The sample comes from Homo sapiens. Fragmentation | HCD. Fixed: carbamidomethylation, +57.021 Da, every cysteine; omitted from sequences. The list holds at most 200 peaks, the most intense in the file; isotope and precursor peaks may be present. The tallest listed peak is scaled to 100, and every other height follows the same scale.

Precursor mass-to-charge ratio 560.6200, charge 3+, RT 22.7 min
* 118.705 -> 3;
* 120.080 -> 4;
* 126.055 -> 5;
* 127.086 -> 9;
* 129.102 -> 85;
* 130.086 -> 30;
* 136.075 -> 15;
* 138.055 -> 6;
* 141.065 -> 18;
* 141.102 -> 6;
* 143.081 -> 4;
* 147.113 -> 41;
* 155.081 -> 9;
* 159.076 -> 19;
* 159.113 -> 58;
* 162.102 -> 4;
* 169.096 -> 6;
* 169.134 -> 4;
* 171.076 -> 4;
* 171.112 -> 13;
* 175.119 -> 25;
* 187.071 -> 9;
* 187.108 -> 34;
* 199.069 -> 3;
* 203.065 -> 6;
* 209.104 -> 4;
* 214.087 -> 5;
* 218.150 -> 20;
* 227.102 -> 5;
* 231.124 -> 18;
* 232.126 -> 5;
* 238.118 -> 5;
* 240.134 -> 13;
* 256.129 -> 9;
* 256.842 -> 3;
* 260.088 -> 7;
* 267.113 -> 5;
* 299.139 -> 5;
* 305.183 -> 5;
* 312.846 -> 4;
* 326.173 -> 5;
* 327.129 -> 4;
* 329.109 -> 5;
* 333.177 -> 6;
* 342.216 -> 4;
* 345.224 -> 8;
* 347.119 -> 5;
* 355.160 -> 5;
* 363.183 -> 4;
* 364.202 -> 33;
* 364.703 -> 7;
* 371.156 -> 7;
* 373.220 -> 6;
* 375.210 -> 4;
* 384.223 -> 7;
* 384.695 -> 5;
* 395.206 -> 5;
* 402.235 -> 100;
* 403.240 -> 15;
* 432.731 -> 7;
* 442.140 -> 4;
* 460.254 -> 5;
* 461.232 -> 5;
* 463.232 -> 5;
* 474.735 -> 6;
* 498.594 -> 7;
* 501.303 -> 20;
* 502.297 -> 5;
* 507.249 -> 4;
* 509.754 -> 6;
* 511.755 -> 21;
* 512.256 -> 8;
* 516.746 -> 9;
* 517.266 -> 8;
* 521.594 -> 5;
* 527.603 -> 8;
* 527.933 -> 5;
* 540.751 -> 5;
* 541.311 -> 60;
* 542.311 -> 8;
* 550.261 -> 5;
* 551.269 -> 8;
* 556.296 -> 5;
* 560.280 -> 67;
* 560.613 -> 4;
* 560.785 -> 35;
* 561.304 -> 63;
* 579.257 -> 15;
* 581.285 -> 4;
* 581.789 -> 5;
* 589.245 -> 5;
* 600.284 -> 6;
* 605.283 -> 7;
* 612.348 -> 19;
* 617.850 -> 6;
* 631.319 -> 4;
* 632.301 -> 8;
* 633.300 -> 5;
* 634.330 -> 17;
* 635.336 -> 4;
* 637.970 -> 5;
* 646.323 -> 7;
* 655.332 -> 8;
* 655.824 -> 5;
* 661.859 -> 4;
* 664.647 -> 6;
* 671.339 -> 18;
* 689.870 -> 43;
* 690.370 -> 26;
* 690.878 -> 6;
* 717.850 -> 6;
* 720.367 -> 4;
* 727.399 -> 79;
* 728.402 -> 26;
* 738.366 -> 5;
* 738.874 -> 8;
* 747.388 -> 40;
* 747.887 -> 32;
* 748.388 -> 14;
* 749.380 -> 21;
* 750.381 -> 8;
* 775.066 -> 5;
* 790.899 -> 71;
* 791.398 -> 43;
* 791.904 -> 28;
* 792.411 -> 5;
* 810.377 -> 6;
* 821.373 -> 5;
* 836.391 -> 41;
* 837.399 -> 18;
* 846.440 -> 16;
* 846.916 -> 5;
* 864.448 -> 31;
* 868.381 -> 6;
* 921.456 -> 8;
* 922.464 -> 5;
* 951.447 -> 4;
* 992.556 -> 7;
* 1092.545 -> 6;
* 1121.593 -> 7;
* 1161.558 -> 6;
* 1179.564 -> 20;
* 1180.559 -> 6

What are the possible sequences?
VSDGSLEKHPEVPSAK
Est. probability: 0.90

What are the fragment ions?
mz,ion
129.102,y1-H2O
130.086,y1-NH3
141.065,int SA-H2O
147.113,y1
159.076,int SA
159.113,a2
169.096,b2-H2O
187.108,b2
203.065,int SD
218.150,y2
227.102,int PE
238.118,int PSA-H2O
256.129,int PSA
260.088,int SDG
305.183,y3
326.173,int PEV
347.119,int SDGS
364.202,y7++
364.703,y7++ 13C
384.223,y4-H2O
395.206,int EKH
402.235,y4
403.240,y4 13C
432.731,y8++
463.232,int HPEV
498.594,y14+++
501.303,y5
527.603,y15+++
581.285,b11-H2O++
581.789,b11-H2O++ 13C
689.870,y13++
690.370,y13++ 13C
727.399,y7
728.402,y7 13C
738.874,y14-NH3++
747.388,y14++
747.887,y14++ 13C
748.388,y14++ 13C2
790.899,y15++
791.398,y15++ 13C
791.904,y15++ 13C2
792.411,y15++ 13C3
846.440,y8-H2O
992.556,y9
1121.593,y10
1161.558,b11-H2O
1179.564,b11
1180.559,b11 13C